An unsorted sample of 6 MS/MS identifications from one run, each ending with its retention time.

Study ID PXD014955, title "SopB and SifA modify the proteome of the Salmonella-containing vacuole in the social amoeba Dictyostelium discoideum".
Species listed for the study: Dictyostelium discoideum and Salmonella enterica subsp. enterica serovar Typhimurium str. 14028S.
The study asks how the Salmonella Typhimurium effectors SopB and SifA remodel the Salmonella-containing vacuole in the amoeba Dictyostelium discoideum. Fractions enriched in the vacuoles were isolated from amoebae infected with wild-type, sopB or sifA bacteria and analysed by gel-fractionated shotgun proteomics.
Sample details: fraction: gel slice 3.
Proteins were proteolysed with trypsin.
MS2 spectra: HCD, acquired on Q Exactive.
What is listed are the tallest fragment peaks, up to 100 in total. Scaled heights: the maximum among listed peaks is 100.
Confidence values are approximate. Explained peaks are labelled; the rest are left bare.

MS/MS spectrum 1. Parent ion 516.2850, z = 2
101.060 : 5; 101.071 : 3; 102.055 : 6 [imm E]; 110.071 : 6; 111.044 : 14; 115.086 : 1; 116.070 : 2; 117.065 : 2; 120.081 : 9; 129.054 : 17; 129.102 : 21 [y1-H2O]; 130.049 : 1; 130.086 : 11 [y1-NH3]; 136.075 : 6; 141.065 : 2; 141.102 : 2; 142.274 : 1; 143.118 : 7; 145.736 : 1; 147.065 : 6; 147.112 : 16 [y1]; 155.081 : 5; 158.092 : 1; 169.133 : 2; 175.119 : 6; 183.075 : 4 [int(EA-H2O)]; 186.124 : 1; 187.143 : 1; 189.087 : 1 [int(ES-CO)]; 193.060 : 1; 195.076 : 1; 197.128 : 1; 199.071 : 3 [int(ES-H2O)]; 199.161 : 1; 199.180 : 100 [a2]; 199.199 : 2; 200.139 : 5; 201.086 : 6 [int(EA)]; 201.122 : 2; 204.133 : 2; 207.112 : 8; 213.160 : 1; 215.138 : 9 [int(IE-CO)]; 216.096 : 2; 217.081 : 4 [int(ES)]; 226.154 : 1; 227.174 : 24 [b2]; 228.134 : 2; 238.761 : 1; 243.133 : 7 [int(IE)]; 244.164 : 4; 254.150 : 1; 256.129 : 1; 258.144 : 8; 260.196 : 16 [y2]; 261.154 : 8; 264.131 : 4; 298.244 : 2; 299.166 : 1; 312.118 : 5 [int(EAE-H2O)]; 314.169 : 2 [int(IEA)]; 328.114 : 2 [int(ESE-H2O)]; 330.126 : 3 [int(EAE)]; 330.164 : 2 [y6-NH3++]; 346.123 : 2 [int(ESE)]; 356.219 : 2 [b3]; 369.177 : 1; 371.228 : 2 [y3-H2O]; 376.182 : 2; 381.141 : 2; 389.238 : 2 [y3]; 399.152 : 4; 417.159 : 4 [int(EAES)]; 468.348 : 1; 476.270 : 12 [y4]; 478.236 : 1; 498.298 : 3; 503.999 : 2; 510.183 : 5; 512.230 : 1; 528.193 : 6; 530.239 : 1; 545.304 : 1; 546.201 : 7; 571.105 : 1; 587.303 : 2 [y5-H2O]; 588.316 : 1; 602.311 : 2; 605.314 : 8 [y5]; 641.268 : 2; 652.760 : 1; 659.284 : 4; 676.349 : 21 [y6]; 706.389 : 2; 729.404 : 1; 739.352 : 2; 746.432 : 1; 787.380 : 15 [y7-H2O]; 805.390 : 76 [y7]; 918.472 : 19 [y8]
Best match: IIEAESEIK
Match confidence: near certain
Elution time: 8.8 minutes

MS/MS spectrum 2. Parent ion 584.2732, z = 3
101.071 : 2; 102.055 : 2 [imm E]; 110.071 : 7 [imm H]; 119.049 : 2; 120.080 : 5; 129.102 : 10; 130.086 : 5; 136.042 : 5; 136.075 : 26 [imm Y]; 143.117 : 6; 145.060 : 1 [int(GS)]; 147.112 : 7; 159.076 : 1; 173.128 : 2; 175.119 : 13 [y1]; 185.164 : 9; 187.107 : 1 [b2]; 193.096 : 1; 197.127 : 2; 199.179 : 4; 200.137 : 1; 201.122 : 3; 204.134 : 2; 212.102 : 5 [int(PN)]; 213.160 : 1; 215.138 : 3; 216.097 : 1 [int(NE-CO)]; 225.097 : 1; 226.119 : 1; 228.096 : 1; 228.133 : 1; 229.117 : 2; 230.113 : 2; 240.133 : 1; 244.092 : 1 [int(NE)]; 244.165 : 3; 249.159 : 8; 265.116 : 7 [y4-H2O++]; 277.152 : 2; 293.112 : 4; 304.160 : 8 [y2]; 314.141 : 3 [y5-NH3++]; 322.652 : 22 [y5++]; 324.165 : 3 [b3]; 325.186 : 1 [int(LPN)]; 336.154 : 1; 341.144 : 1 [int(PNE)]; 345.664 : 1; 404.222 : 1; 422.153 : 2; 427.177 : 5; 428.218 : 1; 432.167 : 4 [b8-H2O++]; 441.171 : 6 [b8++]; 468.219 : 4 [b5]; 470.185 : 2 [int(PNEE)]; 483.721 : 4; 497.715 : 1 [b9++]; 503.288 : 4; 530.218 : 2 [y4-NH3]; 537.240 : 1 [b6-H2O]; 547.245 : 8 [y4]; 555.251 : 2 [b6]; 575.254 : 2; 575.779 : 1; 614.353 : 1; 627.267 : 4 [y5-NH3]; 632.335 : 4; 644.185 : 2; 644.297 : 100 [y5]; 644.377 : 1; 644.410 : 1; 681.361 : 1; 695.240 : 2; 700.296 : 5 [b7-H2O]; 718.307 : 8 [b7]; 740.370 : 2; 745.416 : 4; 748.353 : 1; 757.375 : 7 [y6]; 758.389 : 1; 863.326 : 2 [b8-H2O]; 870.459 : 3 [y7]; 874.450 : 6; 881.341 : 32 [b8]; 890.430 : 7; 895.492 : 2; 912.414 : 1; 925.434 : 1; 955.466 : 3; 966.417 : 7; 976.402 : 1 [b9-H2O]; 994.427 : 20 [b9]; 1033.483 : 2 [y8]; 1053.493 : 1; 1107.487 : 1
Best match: SVHGSSYM[+31.9898]LLPNEER
Match confidence: very likely
Elution time: 10.1 minutes

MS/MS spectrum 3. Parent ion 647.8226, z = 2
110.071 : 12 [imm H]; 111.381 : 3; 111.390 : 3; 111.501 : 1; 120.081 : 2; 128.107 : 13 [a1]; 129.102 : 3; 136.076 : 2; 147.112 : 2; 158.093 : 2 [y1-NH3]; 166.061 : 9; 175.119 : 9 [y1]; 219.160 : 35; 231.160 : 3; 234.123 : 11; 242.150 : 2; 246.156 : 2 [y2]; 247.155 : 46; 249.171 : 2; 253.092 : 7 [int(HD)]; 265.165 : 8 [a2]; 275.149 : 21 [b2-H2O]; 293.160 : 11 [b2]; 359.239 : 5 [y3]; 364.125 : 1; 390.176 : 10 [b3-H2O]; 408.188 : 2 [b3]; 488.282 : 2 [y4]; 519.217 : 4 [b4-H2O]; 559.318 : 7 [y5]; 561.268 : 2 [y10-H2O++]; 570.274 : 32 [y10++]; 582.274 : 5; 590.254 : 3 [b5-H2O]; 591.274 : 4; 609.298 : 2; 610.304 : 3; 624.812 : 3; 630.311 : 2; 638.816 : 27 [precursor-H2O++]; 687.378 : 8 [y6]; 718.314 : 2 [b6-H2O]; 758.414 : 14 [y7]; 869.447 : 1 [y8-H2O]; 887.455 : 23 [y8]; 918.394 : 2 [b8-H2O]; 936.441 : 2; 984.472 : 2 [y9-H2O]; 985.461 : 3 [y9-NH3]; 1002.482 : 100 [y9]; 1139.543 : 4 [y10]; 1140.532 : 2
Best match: [+42.0106]-IHDEAQAELAR
Match confidence: very likely
Elution time: 9.0 minutes

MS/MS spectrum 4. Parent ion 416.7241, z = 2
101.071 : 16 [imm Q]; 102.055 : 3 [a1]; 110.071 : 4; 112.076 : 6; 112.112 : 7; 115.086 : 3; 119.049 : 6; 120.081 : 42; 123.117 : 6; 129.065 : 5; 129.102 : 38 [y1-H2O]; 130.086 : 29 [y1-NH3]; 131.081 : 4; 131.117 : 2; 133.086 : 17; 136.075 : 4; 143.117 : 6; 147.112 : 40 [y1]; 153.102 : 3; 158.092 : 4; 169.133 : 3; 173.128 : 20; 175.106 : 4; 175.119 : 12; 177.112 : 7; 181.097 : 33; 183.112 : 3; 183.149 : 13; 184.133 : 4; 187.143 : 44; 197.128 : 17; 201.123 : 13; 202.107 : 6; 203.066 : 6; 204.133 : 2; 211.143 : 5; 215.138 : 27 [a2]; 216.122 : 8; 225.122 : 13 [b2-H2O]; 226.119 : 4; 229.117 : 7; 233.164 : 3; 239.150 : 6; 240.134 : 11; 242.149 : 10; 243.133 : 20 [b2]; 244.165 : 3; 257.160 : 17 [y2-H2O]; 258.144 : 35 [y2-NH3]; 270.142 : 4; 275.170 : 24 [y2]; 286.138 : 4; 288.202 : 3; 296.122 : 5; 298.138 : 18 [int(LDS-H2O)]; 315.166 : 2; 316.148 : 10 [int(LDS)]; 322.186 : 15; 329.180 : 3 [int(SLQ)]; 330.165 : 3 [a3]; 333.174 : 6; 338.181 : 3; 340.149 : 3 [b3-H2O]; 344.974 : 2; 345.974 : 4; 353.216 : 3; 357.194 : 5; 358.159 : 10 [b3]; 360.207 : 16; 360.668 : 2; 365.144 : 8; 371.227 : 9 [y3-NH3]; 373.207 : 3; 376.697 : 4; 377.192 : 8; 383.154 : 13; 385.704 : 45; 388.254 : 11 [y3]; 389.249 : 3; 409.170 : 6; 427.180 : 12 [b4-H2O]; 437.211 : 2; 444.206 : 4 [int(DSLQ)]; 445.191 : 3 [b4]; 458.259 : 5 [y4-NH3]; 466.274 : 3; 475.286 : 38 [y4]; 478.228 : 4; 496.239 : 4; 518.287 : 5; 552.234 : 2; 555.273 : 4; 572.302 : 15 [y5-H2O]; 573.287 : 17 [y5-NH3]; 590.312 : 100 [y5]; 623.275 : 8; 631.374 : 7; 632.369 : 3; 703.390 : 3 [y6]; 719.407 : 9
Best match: [+27.9949]-TLDSLQK
Match confidence: very likely
Elution time: 10.7 minutes

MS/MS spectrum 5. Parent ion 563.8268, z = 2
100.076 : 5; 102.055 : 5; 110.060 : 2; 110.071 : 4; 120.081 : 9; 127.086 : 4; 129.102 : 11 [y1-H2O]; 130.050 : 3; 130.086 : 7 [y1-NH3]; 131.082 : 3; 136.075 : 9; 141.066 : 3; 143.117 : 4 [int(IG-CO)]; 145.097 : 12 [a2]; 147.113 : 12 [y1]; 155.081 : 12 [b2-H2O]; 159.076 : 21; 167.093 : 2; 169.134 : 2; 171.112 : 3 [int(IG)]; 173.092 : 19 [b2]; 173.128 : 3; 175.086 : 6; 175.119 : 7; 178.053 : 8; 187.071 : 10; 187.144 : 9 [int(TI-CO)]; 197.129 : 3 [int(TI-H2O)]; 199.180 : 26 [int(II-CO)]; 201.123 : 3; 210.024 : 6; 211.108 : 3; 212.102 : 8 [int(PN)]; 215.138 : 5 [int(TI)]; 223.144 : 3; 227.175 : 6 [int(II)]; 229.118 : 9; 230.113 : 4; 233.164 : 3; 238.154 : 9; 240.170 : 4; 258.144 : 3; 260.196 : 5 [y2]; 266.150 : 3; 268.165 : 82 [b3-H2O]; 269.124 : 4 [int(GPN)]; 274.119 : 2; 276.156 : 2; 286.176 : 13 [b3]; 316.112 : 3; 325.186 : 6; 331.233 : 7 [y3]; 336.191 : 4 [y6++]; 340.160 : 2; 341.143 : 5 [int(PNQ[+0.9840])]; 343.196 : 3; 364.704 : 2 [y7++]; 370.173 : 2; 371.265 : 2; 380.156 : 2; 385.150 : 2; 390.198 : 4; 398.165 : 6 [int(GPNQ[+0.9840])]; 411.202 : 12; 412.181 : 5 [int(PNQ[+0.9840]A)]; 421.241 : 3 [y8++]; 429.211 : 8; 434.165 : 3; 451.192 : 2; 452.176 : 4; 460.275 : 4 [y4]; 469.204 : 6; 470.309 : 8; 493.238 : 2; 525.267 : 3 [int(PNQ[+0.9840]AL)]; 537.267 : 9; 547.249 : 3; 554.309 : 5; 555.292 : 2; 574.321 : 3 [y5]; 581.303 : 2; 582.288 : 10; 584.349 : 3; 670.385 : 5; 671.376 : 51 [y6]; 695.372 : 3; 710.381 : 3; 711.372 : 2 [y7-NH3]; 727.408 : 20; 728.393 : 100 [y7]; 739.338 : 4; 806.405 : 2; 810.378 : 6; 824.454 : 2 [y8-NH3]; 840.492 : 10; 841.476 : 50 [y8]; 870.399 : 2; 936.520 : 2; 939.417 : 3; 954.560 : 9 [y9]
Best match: ATIIGPNQ[+0.9840]ALK
Match confidence: very likely
Elution time: 10.6 minutes

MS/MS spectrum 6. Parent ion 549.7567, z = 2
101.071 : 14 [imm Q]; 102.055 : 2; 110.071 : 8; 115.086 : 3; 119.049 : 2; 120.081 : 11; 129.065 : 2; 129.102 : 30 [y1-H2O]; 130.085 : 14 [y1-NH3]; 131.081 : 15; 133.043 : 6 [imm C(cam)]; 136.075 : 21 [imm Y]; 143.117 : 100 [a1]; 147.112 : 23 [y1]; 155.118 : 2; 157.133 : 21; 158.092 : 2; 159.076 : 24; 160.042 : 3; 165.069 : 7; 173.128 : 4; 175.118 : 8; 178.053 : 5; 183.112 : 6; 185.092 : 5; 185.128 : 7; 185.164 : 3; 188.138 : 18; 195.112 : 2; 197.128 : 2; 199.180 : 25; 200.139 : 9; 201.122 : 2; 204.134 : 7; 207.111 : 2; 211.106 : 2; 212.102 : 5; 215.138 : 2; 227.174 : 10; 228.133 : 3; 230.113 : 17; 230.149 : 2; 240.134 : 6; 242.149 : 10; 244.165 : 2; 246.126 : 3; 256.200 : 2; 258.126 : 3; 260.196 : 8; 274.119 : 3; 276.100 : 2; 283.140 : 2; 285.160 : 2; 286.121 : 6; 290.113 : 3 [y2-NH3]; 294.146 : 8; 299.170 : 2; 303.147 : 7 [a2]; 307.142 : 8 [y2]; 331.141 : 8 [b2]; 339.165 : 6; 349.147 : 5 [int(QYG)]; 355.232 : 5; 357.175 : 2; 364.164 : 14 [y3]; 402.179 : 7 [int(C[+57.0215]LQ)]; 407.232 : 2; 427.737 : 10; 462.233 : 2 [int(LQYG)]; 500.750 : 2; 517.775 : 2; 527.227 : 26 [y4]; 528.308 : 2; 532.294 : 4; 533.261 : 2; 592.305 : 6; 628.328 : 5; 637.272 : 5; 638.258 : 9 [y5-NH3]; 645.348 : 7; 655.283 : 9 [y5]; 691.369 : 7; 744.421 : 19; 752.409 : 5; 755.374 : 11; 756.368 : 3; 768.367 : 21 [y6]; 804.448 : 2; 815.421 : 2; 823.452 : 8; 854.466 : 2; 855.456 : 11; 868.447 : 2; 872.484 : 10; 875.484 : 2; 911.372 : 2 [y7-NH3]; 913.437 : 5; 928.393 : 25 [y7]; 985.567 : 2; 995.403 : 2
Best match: [+57.0215]-LC[+57.0215]LQYGC[+57.0215]K
Match confidence: very likely
Elution time: 10.0 minutes